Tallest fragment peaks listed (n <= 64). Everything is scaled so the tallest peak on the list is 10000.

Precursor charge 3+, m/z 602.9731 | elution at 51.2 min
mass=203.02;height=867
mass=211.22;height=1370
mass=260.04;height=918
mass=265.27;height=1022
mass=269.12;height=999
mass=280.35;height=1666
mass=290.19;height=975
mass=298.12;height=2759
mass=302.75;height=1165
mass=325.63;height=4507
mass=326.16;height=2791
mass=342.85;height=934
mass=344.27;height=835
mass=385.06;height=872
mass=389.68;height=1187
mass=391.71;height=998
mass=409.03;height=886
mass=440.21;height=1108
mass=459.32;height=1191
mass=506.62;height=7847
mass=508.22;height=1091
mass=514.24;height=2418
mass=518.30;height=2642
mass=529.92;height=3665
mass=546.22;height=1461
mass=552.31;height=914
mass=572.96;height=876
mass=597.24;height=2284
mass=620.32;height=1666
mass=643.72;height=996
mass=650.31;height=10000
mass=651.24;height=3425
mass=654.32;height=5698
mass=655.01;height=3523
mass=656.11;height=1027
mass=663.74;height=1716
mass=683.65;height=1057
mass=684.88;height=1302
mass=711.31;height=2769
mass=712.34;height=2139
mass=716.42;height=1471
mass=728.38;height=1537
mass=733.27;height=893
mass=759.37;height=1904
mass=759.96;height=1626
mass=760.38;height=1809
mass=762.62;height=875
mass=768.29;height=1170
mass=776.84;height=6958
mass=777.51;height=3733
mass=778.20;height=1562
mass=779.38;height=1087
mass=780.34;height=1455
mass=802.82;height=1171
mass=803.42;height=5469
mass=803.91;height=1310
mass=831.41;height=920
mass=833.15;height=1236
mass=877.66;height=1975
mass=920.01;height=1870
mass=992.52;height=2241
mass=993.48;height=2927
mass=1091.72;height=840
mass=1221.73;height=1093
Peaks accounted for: 650.31: y_6 | 389.68: y_7 2+ +K | 877.66: y_8 +V | 992.52: y_9 +D | 1091.72: y_10 +V | 546.22: y_10 2+ | 654.32: y_12 2+ +SE | 711.31: y_13 2+ +I | 759.37: y_14 2+ +P | 802.82: y_15 2+ +S | 203.02: b_2 +AM | 290.19: b_3 +S | 716.42: b_7 | 325.63: y_6 2+ or y_9-H2O 3+ | 506.62: y_14 3+ or b_10-H2O 2+ | 597.24: p-H2O 3+ | 651.24: y_6 isotope
Plausible peptides: {"AMSPISEVDVKPGFSSR": "99%"}
Mods: none | Chemical formula: C78H127N21O26S | Precursor mass error: -0.4 ppm | Bond coverage: 9 of 16 | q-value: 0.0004 | Measured neutral mass: 1805.897 Da | Residues the ladder does not order: A1-M2, S6-E7, P12-R17

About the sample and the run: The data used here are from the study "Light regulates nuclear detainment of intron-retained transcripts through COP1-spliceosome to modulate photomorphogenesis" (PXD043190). Organism of origin: Arabidopsis thaliana. The sample: genotype: DCS5 overexpression (YFP tag); treatment: immunoprecipitation bait DCS5 (YFP tag). Proteolysis: trypsin. MS/MS on Orbitrap Fusion, fragmentation by HCD. Low-resolution MS/MS; allow 0.5 m/z on fragment masses.